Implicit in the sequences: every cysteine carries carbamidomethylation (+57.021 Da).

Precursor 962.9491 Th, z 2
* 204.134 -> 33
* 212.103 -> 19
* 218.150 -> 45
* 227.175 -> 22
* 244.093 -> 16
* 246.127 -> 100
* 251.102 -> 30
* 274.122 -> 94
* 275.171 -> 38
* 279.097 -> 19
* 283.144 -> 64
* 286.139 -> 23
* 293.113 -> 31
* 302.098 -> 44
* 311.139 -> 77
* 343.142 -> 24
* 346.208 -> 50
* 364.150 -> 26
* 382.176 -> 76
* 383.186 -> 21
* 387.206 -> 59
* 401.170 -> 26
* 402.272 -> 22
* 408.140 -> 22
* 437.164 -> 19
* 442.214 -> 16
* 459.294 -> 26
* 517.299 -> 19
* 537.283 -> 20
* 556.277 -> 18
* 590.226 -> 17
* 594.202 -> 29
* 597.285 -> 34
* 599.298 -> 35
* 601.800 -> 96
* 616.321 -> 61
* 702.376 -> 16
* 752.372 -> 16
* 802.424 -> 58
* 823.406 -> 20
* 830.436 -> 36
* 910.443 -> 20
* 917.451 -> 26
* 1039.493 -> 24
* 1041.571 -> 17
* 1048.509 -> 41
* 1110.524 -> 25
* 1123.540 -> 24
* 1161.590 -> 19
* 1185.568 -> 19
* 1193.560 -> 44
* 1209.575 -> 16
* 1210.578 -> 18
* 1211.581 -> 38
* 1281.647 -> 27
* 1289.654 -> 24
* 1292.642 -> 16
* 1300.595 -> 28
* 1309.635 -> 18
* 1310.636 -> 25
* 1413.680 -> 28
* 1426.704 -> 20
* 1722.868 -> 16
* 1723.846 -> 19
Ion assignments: {"y2": 204.134, "y3": 275.171, "y4": 346.208, "y5": 459.294, "y7": 702.376, "y9": 830.436, "y11": 1048.509, "y12": 1161.590, "b3": 286.139, "b4": 401.170}
Sequences that fit:
1) VADDYEALSMGANELAAGK 90%
PTMs: none
Formula: C81H129N21O31S
Theoretical neutral mass: 1923.8884 Da
Error: -2.5 ppm
Matched intensity: 15%
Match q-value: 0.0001
Observed mass: 1923.884 Da
Likely interfering peptide: FYAILDERDSVPGGMVR, charge 2, m/z 962.99; its peaks: b2 311.139, b3 382.176, y6 616.321, y8 802.424, y9 917.451, b9 1123.540, b10 1210.578, b11 1309.635

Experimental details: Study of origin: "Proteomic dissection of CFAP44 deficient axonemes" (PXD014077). The sample was obtained from Leishmania mexicana MHOM/GT/2001/U1103. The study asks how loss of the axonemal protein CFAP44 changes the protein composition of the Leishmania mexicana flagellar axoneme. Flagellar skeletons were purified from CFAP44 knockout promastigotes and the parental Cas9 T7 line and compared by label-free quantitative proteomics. Recorded for this sample: strain: MHOM/GT/2001/U1103 Cas9 T7; material: flagellar skeletons (axonemes) of promastigotes; genotype: parental (Cas9 T7); extract: detergent- and salt-insoluble flagellar skeleton fraction. enzyme=trypsin. Which instrument and fragmentation? Q Exactive and HCD.